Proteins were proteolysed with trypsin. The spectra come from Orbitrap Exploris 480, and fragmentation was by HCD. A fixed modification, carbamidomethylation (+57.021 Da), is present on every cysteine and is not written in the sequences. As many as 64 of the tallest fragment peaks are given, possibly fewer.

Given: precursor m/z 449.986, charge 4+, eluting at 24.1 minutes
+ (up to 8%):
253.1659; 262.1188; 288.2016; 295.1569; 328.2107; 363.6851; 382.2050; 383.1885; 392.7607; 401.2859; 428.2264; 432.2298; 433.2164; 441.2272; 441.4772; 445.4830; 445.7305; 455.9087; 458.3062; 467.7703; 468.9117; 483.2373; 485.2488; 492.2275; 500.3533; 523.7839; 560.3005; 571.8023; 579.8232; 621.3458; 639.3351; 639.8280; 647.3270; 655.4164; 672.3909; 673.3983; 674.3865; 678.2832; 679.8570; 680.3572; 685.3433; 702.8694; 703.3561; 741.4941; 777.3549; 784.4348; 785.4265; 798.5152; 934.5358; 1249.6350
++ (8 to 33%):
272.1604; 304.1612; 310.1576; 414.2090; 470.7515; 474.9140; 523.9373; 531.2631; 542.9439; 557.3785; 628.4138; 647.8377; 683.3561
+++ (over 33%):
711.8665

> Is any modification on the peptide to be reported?
Yes. To be listed: biotinylation on K7.

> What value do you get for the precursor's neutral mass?
1795.915 Da, calculated as (m/z − 1.00728) × 4.

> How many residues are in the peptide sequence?
Number of residues: 14.

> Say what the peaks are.
- y(2), 304.1612
- y(4)²⁺, 295.1569
- y(5)²⁺, 363.6851
- y(6)²⁺, 414.2090
- y(7)²⁺, 470.7515
- y(8)²⁺, 647.8377
- y(9)²⁺, 683.3561
- y(9)³⁺, 455.9087
- y(10)²⁺, 711.8665
- y(10)³⁺, 474.9140
- y(11)³⁺, 523.9373
- y(12)³⁺, 542.9439
- y(10)-NH3²⁺, 703.3561
- b(6)-H2O, 485.2488
- parent-H2O⁴⁺, 445.4830
- parent-NH3⁴⁺, 445.7305
- int(GFG), 262.1188
- int(GAK(+226.08)), 483.2373

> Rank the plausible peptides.
- GLGFGAK(+226.08)ITHREER: highly likely, 90%

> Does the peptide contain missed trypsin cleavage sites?
1, located after R11.

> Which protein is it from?
ATP-dependent Clp protease ATP-binding subunit ClpX (clpX, A0AAE6G8E1), residues 273 to 286.

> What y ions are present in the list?
y2, y4, y5, y6, y7, y8, y9, y10, y11 and y12.